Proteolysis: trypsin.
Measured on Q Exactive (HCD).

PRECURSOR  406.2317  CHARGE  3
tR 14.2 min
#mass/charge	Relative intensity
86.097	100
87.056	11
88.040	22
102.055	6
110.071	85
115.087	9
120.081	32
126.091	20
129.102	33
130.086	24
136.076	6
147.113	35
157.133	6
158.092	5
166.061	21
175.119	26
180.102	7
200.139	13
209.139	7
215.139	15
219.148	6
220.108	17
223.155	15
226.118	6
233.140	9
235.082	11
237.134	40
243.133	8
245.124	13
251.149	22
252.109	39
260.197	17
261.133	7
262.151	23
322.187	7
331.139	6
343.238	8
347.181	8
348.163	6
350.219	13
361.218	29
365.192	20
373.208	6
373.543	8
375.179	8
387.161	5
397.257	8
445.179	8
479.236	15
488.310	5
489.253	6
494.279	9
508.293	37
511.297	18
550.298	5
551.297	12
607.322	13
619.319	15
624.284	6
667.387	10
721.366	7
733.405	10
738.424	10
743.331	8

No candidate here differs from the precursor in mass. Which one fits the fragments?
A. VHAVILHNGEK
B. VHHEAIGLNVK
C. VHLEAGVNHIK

The answer is C.

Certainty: confident
Ions assigned: [(86.097, "imm. L/I"), (87.056, "imm. N"), (102.055, "imm. E"), (110.071, "imm. H"), (129.102, "y1-H2O"), (130.086, "y1-NH3"), (147.113, "y1"), (209.139, "a2"), (237.134, "b2"), (260.197, "y2"), (350.219, "b3"), (365.192, "internal NHI"), (373.208, "y10(3+)"), (397.257, "y3"), (511.297, "y4"), (550.298, "b5"), (607.322, "b6"), (667.387, "y6"), (738.424, "y7")]